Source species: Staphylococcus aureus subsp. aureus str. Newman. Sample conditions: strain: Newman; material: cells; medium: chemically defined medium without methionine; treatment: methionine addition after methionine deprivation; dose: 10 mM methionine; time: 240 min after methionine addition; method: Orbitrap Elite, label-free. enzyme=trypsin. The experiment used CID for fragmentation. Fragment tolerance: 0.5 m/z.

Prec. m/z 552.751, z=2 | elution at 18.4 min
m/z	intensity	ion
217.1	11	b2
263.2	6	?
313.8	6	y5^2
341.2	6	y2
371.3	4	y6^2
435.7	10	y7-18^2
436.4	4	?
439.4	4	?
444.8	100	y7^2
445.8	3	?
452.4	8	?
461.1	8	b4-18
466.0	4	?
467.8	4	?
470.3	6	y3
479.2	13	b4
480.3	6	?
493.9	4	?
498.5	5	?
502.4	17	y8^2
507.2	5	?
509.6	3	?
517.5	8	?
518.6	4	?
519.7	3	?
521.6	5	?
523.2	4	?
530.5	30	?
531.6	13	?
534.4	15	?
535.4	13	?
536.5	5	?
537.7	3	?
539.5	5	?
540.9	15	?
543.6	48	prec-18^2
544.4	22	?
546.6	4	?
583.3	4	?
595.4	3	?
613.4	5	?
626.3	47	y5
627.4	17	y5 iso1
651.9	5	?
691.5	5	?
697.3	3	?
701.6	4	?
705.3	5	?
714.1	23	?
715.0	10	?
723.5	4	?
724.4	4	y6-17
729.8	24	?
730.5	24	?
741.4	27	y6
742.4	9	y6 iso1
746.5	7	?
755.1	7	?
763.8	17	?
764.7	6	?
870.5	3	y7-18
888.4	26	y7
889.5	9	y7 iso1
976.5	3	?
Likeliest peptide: TDFDGVEH[Carbamidomethyl]K (favoured, 70%)